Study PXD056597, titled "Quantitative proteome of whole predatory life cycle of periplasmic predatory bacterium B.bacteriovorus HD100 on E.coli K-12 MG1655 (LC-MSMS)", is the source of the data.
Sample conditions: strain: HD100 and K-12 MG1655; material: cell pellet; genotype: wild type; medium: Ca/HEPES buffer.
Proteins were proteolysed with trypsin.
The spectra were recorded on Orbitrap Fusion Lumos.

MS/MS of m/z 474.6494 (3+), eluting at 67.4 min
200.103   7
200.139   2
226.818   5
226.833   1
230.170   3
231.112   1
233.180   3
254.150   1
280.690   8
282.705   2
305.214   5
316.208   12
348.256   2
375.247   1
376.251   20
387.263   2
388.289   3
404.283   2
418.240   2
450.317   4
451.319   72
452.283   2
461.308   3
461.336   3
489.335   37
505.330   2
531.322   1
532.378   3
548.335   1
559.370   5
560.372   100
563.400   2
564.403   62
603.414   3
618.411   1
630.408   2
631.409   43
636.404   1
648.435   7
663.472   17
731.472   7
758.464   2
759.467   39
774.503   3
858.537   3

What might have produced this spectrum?
1) [+304.2071]-ALAAQVLK[+304.2071] [99%]

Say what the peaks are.
mz,ion
200.103,int(AQ)
282.705,y2^2
305.214,whole tag
348.256,a1
376.251,b1
451.319,y1
461.336,a2
489.335,b2
532.378,a3
560.372,b3
564.403,y2
603.414,a4
631.409,b4
663.472,y3
731.472,a5
759.467,b5
774.503,y4-NH3
858.537,b6

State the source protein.
Glutamine amidotransferase (B9G79_01210, A0A1Z3N468), residues 89 to 96.